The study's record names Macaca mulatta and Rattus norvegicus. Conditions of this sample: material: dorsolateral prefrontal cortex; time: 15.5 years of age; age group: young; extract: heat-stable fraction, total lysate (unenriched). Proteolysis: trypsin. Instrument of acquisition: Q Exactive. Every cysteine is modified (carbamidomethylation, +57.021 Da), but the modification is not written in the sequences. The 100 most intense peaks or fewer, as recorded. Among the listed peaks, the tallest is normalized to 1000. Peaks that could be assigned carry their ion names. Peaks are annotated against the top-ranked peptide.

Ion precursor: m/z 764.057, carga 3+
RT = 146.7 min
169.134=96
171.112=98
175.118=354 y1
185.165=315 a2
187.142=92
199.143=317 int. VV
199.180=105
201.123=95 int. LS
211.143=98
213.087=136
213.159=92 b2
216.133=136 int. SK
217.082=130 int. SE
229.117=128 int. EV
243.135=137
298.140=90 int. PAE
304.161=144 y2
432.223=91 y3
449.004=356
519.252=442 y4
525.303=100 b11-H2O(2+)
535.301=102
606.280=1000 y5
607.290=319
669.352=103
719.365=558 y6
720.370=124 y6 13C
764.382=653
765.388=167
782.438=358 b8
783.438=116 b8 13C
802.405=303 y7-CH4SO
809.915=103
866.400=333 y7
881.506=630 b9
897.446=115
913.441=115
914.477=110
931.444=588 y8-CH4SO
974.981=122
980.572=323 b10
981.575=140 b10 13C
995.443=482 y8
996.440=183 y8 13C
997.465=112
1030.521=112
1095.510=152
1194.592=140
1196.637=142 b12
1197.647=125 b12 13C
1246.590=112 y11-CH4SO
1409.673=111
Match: VLSKPAEGVVSEVEM[Oxidation]LSSQER (confident, 99%)
Modified residues: oxidation on M15
Share of listed intensity explained: 69%
Bond coverage: 13 of 20